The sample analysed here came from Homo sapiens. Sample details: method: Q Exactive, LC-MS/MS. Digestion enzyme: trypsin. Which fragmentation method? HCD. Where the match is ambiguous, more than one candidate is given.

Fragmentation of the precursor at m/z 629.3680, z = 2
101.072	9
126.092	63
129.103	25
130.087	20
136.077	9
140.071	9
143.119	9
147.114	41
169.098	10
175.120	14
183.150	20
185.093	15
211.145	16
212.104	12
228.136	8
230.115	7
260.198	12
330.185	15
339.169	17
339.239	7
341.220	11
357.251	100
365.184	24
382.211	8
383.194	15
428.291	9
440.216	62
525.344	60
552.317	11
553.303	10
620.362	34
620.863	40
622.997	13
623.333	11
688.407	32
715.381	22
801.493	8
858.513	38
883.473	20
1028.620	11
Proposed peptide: QTK[Acetyl]GLYPAPLK (confidence 98%)
Chemical formula: C59H96N14O16 | Monoisotopic mass: 1256.7129 Da | Intensity explained: 87% | Bonds covered: 9 of 10 | From protein: Trifunctional enzyme subunit alpha, mitochondrial (HADHA, P40939) | Position in protein: 293-303
What each peak is:
mz,ion
357.25,y3
126.09,K(ac)-NH3 immonium
440.22,b4-NH3
525.34,y5
147.11,y1
620.86,precursor-H2O 2+ iso1
858.51,y8
620.36,precursor-H2O 2+
688.41,y6
129.10,y1-H2O
715.38,b6-H2O
883.47,b8-H2O
183.15,int(PL-CO)
130.09,y1-NH3
211.15,int(PL)
383.19,b3-NH3
260.20,y2
212.10,b2-H2O
1028.62,y9
552.32,b5-H2O
341.22,int(K[Acetyl]GL)
169.10,int(PA)
553.30,b5-NH3
143.12,K(ac) immonium
136.08,Y immonium
428.29,y4
101.07,a1
801.49,y7
228.14,int(K[Acetyl]G)
382.21,b3-H2O
230.12,b2
339.24,y3-H2O